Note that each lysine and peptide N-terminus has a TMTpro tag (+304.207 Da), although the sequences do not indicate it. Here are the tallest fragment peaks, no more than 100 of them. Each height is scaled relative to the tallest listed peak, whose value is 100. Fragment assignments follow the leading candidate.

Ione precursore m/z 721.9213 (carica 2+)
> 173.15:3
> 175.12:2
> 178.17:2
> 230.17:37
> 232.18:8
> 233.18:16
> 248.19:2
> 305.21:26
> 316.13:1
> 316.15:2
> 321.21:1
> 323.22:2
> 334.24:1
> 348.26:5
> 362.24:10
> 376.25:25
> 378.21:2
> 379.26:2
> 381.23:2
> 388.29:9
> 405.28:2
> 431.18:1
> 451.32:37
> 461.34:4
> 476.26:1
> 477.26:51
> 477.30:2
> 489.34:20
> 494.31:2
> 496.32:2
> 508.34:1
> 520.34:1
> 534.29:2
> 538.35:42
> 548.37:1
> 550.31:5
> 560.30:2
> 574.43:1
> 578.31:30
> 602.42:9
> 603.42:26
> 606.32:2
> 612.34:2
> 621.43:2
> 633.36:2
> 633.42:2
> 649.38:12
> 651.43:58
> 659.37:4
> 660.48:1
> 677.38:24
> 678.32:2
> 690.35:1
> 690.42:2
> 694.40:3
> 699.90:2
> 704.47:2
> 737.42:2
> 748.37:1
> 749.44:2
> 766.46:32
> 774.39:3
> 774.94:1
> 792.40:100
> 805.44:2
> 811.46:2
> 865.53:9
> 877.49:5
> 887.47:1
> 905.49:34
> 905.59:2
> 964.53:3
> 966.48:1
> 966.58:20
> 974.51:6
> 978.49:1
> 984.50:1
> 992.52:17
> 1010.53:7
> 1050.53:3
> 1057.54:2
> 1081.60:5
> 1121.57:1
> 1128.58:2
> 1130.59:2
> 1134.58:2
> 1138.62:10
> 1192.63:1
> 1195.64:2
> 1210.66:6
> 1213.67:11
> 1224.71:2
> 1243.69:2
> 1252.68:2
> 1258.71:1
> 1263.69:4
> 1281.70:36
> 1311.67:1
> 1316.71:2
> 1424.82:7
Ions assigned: 451.32 y(1) +K, 538.35 y(2) +S, 651.43 y(3) +L, 766.46 y(4) +D, 865.53 y(5) +V, 966.58 y(6) +T, 1081.60 y(7) +D, 362.24 b(1) +G, 477.26 b(2) +D, 578.31 b(3) +T, 677.38 b(4) +V, 792.40 b(5) +D, 905.49 b(6) +L, 992.52 b(7) +S, 520.34 y(2)-H2O, 633.42 y(3)-H2O, 749.44 y(4)-NH3, 560.30 b(3)-H2O, 659.37 b(4)-H2O, 774.39 b(5)-H2O, 887.47 b(6)-H2O, 974.51 b(7)-H2O, 334.24 a(1), 550.31 a(3), 649.38 a(4), 877.49 a(6), 964.53 a(7), 316.15 int DTV, 431.18 int DTVD, 305.21 whole tag
Top candidate: GDTVDLSK
Confidence: secure, 99%
Other candidates: nothing close
PTMs: only the fixed ones
Formula: C50[13C]14H109N11[15N]4O21
Mass error: +0.5 ppm
Intensity explained: 62%
Bonds covered: 7 of 7
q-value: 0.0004
Protein's organism: Mus musculus
Observed mass: 1441.828 Da
Residues whose order the peaks leave open: none

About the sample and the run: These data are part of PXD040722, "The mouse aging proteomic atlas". The origin of the sample is Mus musculus. Recorded for this sample: strain: C57BL/6J; genotype: wild type; mixed in run: ages 6, 15, 24 and 30 months. Protease for the digest: trypsin. Instrument | Orbitrap Fusion Lumos.